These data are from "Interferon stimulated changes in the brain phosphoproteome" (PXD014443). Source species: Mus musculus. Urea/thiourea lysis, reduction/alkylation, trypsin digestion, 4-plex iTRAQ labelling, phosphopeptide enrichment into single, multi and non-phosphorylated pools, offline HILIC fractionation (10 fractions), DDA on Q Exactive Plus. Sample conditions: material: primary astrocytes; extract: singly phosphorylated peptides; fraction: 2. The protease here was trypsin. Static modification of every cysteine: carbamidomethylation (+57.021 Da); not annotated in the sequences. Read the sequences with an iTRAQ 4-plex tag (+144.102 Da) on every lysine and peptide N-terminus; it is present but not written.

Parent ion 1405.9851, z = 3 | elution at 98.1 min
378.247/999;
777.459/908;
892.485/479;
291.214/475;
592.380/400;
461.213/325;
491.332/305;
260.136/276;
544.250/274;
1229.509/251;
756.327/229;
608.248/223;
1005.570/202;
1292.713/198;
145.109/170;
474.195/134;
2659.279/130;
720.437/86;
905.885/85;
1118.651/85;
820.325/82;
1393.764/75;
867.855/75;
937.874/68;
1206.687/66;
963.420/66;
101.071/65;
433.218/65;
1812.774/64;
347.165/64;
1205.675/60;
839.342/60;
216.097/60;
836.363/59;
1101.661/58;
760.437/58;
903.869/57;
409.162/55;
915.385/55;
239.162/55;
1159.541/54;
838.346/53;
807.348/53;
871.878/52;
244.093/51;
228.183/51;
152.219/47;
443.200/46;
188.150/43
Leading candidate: DSNM(ox)PDSRDDQQQGASLGTSQDNSQTSSLIDGQTLSK
Est. probability: 99%
Modifications: oxidation on M4
Molecular formula: C161[13C]6H275N51[15N]2O72S
Theoretical neutral mass: 4214.9349 Da
Precursor mass error: -0.3 ppm
Intensity explained: 88%
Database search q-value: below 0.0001
Species: Mus musculus
Neutral mass: 4214.933 Da
Annotation:
378.247/999 y2;
777.459/908 y6;
892.485/479 y7;
291.214/475 y1;
592.380/400 y4;
461.213/325 b3;
491.332/305 y3;
260.136/276 b1;
544.250/274 b4-CH4SO;
1229.509/251 b10-CH4SO;
756.327/229 b6-CH4SO;
608.248/223 b4;
1005.570/202 y8;
1292.713/198 y11;
145.109/170 intact tag;
474.195/134 int. DSRD;
2659.279/130 none;
720.437/86 y5;
905.885/85 none;
1118.651/85 y9;
820.325/82 b6;
1393.764/75 y12;
867.855/75 b14^2+;
937.874/68 b16-H2O^2+;
1206.687/66 y10 isotope;
963.420/66 none;
101.071/65 immonium Q;
433.218/65 a3;
1812.774/64 b33^2+;
347.165/64 b2;
1205.675/60 y10;
839.342/60 b13^2+;
216.097/60 int. SQ;
836.363/59 none;
1101.661/58 none;
760.437/58 y6-NH3;
903.869/57 none;
409.162/55 none;
915.385/55 none;
239.162/55 none;
1159.541/54 none;
838.346/53 none;
807.348/53 none;
871.878/52 none;
244.093/51 int. DQ;
228.183/51 none;
152.219/47 none;
443.200/46 b3-H2O;
188.150/43 none